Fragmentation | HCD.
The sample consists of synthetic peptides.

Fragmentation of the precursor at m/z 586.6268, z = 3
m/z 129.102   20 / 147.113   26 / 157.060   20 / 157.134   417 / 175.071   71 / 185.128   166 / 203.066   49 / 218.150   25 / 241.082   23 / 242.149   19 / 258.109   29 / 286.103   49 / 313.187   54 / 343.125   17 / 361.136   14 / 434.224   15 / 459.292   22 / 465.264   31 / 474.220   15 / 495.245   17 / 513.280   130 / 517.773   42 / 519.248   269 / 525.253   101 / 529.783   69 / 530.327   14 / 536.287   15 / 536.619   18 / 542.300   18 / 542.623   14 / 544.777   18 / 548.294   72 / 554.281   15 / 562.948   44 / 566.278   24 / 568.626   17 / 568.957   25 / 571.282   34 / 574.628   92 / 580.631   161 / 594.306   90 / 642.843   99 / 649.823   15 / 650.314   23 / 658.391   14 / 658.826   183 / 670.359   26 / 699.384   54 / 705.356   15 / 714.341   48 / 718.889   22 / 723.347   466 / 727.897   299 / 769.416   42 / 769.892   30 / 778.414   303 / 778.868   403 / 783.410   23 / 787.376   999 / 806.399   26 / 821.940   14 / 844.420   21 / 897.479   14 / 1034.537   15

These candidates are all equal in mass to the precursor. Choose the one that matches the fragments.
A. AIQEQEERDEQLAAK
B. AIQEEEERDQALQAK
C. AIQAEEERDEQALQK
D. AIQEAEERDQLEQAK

B, AIQEEEERDQALQAK. Matched b and y ions: 9 for A, 13 for B, 7 for C and 8 for D.

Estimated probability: 99%
Fragment annotation:
147.11 y1
218.15 y2
459.29 y4
530.33 y5
658.39 y6
465.26 y8^2
529.78 y9^2
594.31 y10^2
658.83 y11^2
723.35 y12^2
787.38 y13^2
525.25 y13^3
562.95 y14^3
185.13 b2
313.19 b3
129.10 y1-H2O
649.82 y11-H2O^2
650.31 y11-NH3^2
714.34 y12-H2O^2
778.87 y13-NH3^2
157.13 a2
242.15 internal IQ
258.11 internal QE
Another precursor seems to contribute: DSTGLLHHQVVHTGEK, charge 3, m/z 586.64; its peaks: b2 203.07, b4 361.14, y4 434.22, b5 474.22, y5 571.28, y7 769.42, y8 897.48, y9 1034.54